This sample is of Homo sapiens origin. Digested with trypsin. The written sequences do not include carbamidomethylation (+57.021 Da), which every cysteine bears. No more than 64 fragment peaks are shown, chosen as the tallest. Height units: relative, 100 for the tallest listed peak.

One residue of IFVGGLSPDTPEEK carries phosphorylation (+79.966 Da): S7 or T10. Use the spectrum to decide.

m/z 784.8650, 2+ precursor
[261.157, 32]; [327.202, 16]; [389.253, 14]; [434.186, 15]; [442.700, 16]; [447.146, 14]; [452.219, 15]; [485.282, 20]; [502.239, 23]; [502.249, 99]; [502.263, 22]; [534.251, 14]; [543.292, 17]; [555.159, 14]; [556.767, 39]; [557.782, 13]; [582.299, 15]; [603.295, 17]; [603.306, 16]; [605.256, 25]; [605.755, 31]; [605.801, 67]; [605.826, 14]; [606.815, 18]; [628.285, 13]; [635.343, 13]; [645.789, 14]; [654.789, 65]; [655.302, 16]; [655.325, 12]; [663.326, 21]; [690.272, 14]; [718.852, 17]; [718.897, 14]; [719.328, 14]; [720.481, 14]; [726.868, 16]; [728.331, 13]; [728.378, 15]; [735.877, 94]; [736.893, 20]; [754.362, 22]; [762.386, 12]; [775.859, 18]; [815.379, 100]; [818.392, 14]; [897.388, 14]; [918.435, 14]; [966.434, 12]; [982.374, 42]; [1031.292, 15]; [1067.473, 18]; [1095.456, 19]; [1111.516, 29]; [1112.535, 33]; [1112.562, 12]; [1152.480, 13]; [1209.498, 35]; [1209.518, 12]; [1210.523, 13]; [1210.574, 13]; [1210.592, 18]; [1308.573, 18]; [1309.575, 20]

S7 bears the modification, and the peptide is IFVGGLS[+79.9663]PDTPEEK. y5 at 603.295, b7 at 754.362 and y7 at 815.379 can be matched with the modification on S7, but not with it on T10.

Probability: 0.99
What each peak is: {"y7": 815.38, "y4": 502.25, "prec-H3PO4 2+": 735.88, "y12-H3PO4 2+": 605.80, "y12 2+": 654.79, "y8": 982.37, "y11": 1209.50, "b2": 261.16, "y11 2+ isotope": 605.76, "y11-H3PO4": 1111.52, "y11 2+": 605.26, "b7": 754.36, "y12 isotope": 1309.58, "y9": 1095.46, "y12": 1308.57, "b10": 1067.47, "y12-H3PO4": 1210.59, "prec-H2O 2+": 775.86, "y5": 603.30, "internal VGGL": 327.20, "y8-H3PO4 2+": 442.70, "y12-H2O 2+": 645.79, "y13-H2O 2+": 719.33, "y13 2+": 728.33, "y10": 1152.48, "b9": 966.43}